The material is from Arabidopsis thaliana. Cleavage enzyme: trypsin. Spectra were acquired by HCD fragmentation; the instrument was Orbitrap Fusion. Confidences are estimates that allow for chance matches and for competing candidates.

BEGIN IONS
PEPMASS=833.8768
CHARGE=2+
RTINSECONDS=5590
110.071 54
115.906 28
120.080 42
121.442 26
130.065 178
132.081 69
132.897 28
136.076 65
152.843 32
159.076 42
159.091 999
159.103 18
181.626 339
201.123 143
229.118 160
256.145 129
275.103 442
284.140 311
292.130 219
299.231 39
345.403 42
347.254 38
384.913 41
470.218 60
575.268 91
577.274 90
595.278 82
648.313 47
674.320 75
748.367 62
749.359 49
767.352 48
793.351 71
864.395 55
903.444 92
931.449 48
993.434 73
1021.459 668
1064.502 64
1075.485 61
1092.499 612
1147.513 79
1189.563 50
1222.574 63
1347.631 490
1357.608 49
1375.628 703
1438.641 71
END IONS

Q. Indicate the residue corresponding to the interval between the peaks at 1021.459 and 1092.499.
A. The difference is 71.040, which corresponds to alanine (A), residue mass 71.037.

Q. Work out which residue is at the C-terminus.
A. Serine (S).

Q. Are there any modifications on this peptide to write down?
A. Negative.

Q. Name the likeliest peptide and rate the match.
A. VETDFRTGDAPWWS 99%

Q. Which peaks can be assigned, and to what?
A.
* 120.080 = Imm-F
* 159.076 = int TG
* 159.091 = Imm-W
* 201.123 = a2
* 229.118 = b2
* 256.145 = int PW-CO
* 284.140 = int PW
* 292.130 = y2
* 470.218 = int PWW
* 575.268 = y4
* 595.278 = b11²⁺
* 748.367 = b6
* 1021.459 = b9
* 1064.502 = a10
* 1075.485 = y9
* 1092.499 = b10
* 1189.563 = b11
* 1222.574 = y10
* 1347.631 = a12
* 1357.608 = b12-H2O
* 1375.628 = b12
* 1438.641 = y12

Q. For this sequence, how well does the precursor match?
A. The calculated m/z equals 833.8784; accordingly, the error equals -2.0 ppm.

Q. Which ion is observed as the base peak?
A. The peak at m/z 159.091 comes from Imm-W, that is, the immonium ion of tryptophan.

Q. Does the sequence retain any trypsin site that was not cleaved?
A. It contains 1, located after R6.

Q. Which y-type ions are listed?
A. y2, y4, y9, y10 and y12.